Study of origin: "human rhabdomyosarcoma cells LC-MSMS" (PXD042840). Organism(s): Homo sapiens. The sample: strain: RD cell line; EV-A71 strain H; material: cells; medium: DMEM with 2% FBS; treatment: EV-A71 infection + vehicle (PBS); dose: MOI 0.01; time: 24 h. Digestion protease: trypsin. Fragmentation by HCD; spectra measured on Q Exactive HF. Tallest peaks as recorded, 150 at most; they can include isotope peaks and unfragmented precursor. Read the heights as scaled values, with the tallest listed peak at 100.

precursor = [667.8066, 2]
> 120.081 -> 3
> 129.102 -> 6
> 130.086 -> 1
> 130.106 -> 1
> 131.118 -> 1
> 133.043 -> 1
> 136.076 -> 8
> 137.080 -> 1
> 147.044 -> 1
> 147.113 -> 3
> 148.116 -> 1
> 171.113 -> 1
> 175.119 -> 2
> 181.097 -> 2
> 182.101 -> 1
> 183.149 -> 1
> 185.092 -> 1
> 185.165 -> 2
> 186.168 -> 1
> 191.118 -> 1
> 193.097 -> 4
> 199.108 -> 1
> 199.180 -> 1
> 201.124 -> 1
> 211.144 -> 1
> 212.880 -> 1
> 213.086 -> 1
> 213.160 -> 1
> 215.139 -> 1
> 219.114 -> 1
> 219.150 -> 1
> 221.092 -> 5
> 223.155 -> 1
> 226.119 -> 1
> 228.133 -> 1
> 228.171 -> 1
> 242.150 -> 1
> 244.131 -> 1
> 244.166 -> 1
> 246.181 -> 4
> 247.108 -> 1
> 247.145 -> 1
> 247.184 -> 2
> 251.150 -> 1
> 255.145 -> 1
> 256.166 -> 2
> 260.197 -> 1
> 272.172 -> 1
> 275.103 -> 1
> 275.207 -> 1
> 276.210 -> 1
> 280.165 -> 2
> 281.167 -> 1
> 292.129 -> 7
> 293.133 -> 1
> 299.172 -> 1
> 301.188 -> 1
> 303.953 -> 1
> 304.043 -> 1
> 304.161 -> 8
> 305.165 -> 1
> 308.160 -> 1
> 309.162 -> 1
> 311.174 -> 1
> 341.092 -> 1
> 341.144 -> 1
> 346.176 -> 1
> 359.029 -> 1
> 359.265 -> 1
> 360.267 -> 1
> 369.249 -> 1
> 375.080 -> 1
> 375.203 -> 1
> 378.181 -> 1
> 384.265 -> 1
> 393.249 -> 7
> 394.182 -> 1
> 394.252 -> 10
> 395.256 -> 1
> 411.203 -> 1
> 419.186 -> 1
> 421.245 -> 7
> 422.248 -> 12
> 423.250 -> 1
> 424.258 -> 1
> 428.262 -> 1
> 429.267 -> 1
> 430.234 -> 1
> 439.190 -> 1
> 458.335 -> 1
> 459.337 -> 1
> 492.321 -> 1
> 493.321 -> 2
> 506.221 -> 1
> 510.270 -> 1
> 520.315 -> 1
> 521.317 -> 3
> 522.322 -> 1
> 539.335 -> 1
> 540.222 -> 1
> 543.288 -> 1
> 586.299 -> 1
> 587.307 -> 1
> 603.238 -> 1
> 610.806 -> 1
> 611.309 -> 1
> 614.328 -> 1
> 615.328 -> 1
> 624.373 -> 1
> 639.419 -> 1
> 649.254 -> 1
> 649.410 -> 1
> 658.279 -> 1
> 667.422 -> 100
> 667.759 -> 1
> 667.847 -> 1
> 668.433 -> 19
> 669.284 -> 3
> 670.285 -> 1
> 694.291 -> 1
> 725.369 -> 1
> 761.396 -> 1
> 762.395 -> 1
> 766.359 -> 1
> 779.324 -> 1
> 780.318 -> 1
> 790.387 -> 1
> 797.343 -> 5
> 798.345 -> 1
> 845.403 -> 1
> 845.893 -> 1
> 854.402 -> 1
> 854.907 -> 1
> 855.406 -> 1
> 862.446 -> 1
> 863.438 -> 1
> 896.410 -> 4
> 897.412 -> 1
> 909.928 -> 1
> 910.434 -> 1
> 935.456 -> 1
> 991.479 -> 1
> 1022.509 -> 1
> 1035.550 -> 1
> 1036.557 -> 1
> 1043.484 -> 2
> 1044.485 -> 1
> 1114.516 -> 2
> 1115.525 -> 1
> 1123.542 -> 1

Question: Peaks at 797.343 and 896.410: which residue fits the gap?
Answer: Gap 99.067: valine (V), residue mass 99.068.

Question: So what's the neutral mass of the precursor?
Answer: Mass (neutral) 1333.599 Da, computed as (m/z − 1.00728) × 2.

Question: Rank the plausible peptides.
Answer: GYAFVQYSN[Deamidated]ER
Certainty: near certain, 99%

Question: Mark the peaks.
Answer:
120.081	imm(F)
136.076	imm(Y)
137.080	imm(Y) M+1
175.119	y1
193.097	a2
221.092	b2
292.129	b3
293.133	b3 M+1
304.161	y2
305.165	y2 M+1
375.203	int. FVQ
419.186	y3
506.221	y4
779.324	y6-H2O
780.318	y6-NH3
797.343	y6
798.345	y6 M+1
896.410	y7
897.412	y7 M+1
1043.484	y8
1044.485	y8 M+1
1114.516	y9
1115.525	y9 M+1

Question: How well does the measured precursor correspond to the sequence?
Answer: By calculation the m/z is 667.8042, which means an error of +3.6 ppm.

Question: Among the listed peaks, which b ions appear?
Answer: b2 and b3.

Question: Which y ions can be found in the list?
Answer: y1, y2, y3, y4, y6, y7, y8 and y9.